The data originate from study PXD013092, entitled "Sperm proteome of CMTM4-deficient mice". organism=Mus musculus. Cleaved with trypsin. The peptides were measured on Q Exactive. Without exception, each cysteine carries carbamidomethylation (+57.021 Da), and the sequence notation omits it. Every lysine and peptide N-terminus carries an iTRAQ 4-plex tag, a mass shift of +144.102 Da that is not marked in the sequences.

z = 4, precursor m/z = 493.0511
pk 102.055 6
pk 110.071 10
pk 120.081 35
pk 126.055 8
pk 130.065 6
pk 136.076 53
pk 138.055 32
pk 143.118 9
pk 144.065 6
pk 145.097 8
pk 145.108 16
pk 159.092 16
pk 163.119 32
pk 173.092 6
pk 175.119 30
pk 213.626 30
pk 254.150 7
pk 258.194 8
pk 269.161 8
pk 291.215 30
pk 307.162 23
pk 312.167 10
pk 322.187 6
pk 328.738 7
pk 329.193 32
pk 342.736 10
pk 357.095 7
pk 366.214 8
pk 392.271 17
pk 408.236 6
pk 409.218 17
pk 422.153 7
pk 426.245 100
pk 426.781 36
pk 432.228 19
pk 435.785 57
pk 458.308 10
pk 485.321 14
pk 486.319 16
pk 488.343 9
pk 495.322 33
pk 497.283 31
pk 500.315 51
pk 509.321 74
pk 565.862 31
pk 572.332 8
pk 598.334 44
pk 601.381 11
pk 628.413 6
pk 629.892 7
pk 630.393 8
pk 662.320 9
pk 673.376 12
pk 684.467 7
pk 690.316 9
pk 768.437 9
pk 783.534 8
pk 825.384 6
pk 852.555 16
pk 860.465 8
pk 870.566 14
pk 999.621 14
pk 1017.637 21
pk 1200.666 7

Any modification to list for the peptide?
None to report.

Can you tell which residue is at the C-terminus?
That is arginine (R).

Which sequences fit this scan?
AKPVVSFIAGITAPPGR
Reliability: 99%

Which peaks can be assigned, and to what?
120.08 → immonium F
145.10 → internal-TA-CO
145.11 → whole tag
173.09 → internal-TA
175.12 → y1
213.63 → y4++
312.17 → y3-NH3
329.19 → y3
342.74 → b4++
392.27 → b5++
408.24 → y4-H2O
409.22 → y4-NH3
426.25 → y4
426.78 → b6-H2O++
435.79 → b6++
488.34 → b2
497.28 → y5
500.32 → b7-H2O++
509.32 → b7++
565.86 → b8++
598.33 → y6
601.38 → b9++
629.89 → b10++
630.39 → b10++ 13C
684.47 → b4
768.44 → y8
783.53 → b5
852.56 → b6-H2O
870.57 → b6
999.62 → b7-H2O
1017.64 → b7

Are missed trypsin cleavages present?
No missed cleavages.